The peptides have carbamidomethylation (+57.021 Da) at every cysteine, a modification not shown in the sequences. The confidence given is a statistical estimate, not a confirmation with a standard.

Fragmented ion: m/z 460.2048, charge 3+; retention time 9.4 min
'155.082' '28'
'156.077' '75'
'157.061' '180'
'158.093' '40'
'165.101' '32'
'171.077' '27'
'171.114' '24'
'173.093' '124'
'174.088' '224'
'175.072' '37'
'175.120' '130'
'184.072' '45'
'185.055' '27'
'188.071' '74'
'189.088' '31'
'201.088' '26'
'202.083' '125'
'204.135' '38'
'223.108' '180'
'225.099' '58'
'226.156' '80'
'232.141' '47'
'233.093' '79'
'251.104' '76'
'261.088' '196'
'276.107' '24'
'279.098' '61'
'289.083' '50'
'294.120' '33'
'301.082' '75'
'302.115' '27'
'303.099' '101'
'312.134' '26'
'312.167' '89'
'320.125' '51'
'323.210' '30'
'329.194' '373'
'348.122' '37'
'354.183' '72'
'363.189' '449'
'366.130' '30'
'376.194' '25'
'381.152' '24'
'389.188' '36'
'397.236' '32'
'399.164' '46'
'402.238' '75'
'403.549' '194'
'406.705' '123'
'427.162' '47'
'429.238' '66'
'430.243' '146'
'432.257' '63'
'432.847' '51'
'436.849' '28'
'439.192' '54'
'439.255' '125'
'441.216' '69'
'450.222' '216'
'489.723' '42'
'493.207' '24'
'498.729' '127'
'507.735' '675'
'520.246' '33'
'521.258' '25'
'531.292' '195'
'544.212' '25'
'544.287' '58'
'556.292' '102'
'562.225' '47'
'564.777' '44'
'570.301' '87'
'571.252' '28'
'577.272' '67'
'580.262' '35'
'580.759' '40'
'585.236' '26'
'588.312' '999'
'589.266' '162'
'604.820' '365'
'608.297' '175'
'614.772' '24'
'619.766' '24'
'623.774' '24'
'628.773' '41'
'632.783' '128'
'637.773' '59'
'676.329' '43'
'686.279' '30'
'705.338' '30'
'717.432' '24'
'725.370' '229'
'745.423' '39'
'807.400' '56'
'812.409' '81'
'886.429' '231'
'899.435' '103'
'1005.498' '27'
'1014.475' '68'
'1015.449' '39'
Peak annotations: 155.08 is PG internal, 157.06 is SS-H2O internal, 158.09 is y1-NH3, 165.10 is y3^2, 174.09 is a2, 175.07 is SS internal, 175.12 is y1, 184.07 is b2-H2O, 185.06 is b2-NH3, 202.08 is b2, 223.11 is SY-CO internal, 225.10 is SH internal, 232.14 is y2, 233.09 is SY-H2O internal, 251.10 is SY internal, 279.10 is YD internal, 312.17 is y3-NH3, 329.19 is y3, 348.12 is b3-NH3, 354.18 is y7-H2O^2, 363.19 is y7^2, 366.13 is SYD internal, 406.71 is y8^2, 427.16 is DSSH internal, 430.24 is y4, 441.22 is y9-H2O^2, 450.22 is y9^2, 498.73 is y10-H2O^2, 507.74 is y10^2, 531.29 is y5, 570.30 is y6-H2O, 580.26 is y11-H2O^2, 580.76 is y11-NH3^2, 588.31 is y6, 589.27 is y11^2, 623.77 is y12-H2O^2, 632.78 is y12^2, 725.37 is y7, 812.41 is y8, 899.44 is y9
Match: NSYDSSHGTTPGR
Assignment confidence: 0.99
Other contenders: none
Elemental formula: C55H83N19O23
Precursor error: +1.2 ppm
Intensity explained: 61%
Bond coverage: 12 of 12
Order taken from the database: none

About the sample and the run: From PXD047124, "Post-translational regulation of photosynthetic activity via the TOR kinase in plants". This one is from Nicotiana benthamiana. Experimental condition: material: leaf; treatment: biotin labelling; extract: streptavidin enrichment of biotinylated proteins. For digestion, trypsin was used. Tandem mass spectra were obtained on Q Exactive by means of HCD fragmentation.